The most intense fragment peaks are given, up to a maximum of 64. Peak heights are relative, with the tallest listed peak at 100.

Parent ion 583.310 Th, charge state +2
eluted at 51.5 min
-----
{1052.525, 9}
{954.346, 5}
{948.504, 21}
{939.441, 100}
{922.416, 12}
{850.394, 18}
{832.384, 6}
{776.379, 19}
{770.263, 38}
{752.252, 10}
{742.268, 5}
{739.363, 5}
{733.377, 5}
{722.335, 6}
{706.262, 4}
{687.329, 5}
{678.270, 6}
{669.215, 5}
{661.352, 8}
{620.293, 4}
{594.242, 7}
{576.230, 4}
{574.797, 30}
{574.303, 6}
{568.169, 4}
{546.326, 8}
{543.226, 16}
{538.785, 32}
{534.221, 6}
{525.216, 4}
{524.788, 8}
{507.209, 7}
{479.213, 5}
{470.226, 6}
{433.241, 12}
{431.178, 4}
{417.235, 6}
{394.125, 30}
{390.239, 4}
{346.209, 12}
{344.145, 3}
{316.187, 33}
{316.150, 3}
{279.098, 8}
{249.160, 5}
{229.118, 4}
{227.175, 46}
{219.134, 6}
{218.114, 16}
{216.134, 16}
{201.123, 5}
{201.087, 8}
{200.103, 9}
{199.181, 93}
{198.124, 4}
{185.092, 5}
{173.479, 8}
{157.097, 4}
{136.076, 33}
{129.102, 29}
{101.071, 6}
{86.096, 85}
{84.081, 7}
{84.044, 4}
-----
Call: IIYDDLSKQA
Probability correct: 99%
Formula: C52H84N12O18; Calculated mass: 1164.6027 Da; Intensity explained: 72%; Source protein: ATP synthase F(1) complex subunit alpha, mitochondrial (ATP5F1A, P25705); Location: 309-318; Species: Homo sapiens; Stretches of unproven order: none
Peak assignments:
| m/z | ion |
|---|---|
| 84.044 | immonium Q-NH3 |
| 84.081 | immonium K-NH3 |
| 86.096 | immonium L/I |
| 101.071 | immonium Q |
| 136.076 | immonium Y |
| 198.124 | int SK-H2O |
| 199.181 | a2 |
| 200.103 | y2-H2O |
| 201.087 | y2-NH3 |
| 201.123 | int LS |
| 216.134 | int SK |
| 218.114 | y2 |
| 227.175 | b2 |
| 229.118 | int DL |
| 279.098 | int YD |
| 316.150 | int DLS |
| 344.145 | int DDL |
| 346.209 | y3 |
| 390.239 | b3 |
| 394.125 | int YDD |
| 431.178 | int DDLS |
| 433.241 | y4 |
| 470.226 | y8^2 |
| 507.209 | int IYDD |
| 538.785 | b9^2 |
| 546.326 | y5 |
| 574.303 | precursor-H2O^2 |
| 574.797 | precursor-NH3^2 |
| 620.293 | b5 |
| 661.352 | y6 |
| 733.377 | b6 |
| 776.379 | y7 |
| 922.416 | y8-NH3 |
| 939.441 | y8 |
| 948.504 | b8 |
| 1052.525 | y9 |

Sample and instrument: The origin of the sample is Homo sapiens. Enzyme: none (no digestion step). How were the spectra acquired? On Orbitrap Fusion, using HCD.